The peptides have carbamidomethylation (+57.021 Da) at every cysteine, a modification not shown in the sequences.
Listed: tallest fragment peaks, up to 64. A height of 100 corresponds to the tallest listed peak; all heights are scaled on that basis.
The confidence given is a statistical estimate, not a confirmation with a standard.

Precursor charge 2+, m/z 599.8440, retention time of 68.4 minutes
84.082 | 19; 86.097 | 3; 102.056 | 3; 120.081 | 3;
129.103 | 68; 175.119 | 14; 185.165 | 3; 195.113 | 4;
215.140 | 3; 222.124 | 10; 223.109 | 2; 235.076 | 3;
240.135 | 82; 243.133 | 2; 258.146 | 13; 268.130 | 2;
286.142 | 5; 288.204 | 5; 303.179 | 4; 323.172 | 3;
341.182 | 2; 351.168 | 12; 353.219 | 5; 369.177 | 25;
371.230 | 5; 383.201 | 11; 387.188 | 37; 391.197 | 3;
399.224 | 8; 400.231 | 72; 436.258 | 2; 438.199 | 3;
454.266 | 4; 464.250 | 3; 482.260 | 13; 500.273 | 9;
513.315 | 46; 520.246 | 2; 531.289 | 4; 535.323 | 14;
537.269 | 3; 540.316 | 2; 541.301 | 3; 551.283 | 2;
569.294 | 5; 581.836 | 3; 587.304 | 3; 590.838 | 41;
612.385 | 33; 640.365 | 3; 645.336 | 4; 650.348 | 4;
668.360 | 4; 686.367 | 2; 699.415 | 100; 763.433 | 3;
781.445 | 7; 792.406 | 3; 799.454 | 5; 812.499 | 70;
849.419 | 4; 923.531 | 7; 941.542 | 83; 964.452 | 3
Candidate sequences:
  EKELSVLPQR: high, 99%
Modifications: none
Elemental formula: C52H91N15O17
Theoretical neutral mass: 1197.6717 Da
Matched intensity: 80%
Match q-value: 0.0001
Species: Saccharomyces cerevisiae
Measured neutral mass: 1197.673 Da
Order not shown by the fragments: none
Labelled peaks:
- y6, 699.415
- y8, 941.542
- b2-H2O, 240.135
- y3, 400.231
- y7, 812.499
- y4, 513.315
- precursor-H2O^2+, 590.838
- b3, 387.188
- y5, 612.385
- b3-H2O, 369.177
- immonium K-NH3, 84.082
- y9^2+, 535.323
- y1, 175.119
- b4-H2O, 482.260
- b2, 258.146
- y3-NH3, 383.201
- b4, 500.273
- b7-H2O, 781.445
- y8-H2O, 923.531
- KEL internal, 371.230
- KEL-H2O internal, 353.219
- b7, 799.454
- b5-H2O, 569.294
- b6-H2O, 668.360
- y2, 303.179
- b5, 587.304
- immonium L/I, 86.097
- a1, 102.056
- EL-CO internal, 215.140
- b6, 686.367
- EL internal, 243.133

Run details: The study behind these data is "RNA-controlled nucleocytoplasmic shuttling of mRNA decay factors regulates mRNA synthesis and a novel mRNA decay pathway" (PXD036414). Sample from Saccharomyces cerevisiae. Conditions of this sample: treatment: anti-FLAG pull-down (bait Xrn1-FLAG); extract: SDS-PAGE in-gel tryptic digest. Protease for the digest: trypsin. Instrument used: Q Exactive. Fragmentation used: HCD.